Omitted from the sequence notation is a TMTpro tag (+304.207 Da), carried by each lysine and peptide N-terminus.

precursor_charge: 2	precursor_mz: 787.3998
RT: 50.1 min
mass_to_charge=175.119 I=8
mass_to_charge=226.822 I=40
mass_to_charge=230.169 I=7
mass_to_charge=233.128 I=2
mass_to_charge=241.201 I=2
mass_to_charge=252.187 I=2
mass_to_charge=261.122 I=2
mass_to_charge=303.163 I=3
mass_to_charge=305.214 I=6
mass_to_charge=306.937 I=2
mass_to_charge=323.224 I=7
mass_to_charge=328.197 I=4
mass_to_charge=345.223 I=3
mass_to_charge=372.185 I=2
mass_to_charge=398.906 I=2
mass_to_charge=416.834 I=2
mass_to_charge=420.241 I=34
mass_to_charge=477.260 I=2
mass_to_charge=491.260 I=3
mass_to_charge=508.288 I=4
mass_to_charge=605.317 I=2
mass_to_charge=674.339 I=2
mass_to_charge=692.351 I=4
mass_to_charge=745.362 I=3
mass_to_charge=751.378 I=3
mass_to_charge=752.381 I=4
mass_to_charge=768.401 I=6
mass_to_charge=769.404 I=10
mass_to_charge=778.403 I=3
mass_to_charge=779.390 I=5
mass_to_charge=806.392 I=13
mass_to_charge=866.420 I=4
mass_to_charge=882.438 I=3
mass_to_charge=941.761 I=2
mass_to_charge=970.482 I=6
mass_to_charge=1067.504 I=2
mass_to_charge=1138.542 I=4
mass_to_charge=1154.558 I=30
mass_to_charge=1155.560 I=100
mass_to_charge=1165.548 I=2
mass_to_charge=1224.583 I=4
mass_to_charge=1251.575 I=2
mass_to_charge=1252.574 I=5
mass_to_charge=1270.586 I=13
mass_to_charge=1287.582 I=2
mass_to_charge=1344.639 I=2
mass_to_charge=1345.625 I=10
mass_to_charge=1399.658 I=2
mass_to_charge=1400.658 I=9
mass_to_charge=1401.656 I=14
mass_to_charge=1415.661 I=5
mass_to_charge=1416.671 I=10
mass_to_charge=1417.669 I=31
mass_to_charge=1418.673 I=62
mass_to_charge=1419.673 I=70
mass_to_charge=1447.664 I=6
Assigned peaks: y1 +R at 175.119, y3 +GL at 345.223, y4 +Y at 508.288, y6 +PY at 768.401, y7 +N at 882.438, y10 +GQS at 1154.558, b1 +N[+0.9840] at 420.241, b2 +G at 477.260, b3 +Q at 605.317, b4 +S at 692.351, b5 +N at 806.392, b10 at 1399.658, y3-NH3 at 328.197, y4-NH3 at 491.260, y6-NH3 at 751.378, b4-H2O at 674.339, prec-H2O++ at 778.403, intact tag at 305.214
Proposed sequence: N[+0.9840]GQSNPYYGLR
Estimated confidence: high
Modified residues: deamidation on N1; Chemical formula: C63[13C]7H105N17[15N]2O22; Mass error: -0.4 ppm; Bonds covered: 8 of 10; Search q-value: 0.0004; Observed mass: 1572.785 Da; Residues the ladder does not order: P6-Y7, G9-L10

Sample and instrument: Protein digestion was performed with trypsin. Run on Orbitrap Fusion Lumos.